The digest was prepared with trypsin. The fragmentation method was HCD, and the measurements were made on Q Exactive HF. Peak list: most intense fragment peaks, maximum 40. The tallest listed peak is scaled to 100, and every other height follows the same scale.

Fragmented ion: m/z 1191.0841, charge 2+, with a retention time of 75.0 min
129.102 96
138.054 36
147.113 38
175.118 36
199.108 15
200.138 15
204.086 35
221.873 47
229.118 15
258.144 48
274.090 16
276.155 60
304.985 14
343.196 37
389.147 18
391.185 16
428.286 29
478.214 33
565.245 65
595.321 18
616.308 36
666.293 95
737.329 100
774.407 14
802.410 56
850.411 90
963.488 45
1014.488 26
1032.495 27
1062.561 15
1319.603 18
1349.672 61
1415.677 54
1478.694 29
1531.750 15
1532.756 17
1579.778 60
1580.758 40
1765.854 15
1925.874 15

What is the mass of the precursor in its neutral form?
2380.154 Da, where the mass equals 2 times (m/z − 1.00728).

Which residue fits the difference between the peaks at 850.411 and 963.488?
The match is leucine or isoleucine (L/I): gap 113.077, residue mass 113.084.

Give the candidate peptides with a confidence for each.
KVDLC[+57.0215]SVTEGTEVILATSSDEK
Conf.: 99%

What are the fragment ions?
129.102 y1-H2O
147.113 y1
229.118 int DL
258.144 y2-H2O
276.155 y2
343.196 b3
389.147 int DLC[+57.0215]
391.185 y3
478.214 y4
565.245 y5
616.308 b5
666.293 y6
737.329 y7
802.410 b7
850.411 y8
963.488 y9
1014.488 b9-H2O
1032.495 b9
1062.561 y10
1319.603 b12
1349.672 y13
1478.694 y14
1531.750 b14
1532.756 b14 iso1
1579.778 y15
1765.854 y17
1925.874 y18

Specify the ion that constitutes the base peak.
m/z 737.329 is y7: the last 7 residues (ATSSDEK), charge 1+.

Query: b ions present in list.
b3, b5, b7, b9, b12 and b14.

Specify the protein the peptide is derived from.
Intraflagellar transport protein 25 homolog (Ift25, Q9D6H2), residues 3 to 24.

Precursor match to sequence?
The theoretical value, m/z 1191.0912, yields a relative error of -6.0 ppm.